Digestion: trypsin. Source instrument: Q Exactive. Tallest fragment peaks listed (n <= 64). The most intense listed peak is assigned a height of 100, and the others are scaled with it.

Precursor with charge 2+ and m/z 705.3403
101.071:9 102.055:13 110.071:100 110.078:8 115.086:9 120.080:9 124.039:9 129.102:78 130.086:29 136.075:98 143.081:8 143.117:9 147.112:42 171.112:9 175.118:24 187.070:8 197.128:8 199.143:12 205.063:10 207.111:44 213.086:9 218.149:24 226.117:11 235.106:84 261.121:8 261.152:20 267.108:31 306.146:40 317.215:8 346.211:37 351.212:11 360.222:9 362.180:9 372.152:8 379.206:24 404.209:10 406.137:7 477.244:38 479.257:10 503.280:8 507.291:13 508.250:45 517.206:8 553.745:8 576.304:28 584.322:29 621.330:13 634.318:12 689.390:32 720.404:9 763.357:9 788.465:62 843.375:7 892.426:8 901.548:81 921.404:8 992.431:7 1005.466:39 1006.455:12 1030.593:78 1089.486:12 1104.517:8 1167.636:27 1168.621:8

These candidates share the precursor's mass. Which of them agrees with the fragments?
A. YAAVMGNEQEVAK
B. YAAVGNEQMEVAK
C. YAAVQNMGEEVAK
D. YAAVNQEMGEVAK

YAAVNQEMGEVAK, labeled D. The b and y ions that match come to 7 for A, 7 for B, 8 for C and 10 for D.

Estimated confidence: 99%
Matched peaks:
imm. Q 101.071
imm. E 102.055
y1-H2O+ 129.102
y1-NH3+ 130.086
imm. Y 136.075
y1+ 147.112
a2+ 207.111
y2+ 218.149
b2+ 235.106
b3+ 306.146
y3+ 317.215
NQE internal 372.152
y5+ 503.280
y6+ 634.318
y7+ 763.357
y9+ 1005.466
y10+ 1104.517
Probable second peptide in the scan: AAVHEIVLVGGSTR (2+, m/z 704.90): b2+ 143.081, y1+ 175.118, b4+ 379.206, b5+ 508.250, y6+ 576.304, b6+ 621.330, y7+ 689.390, b7+ 720.404, y9+ 901.548, y11+ 1167.636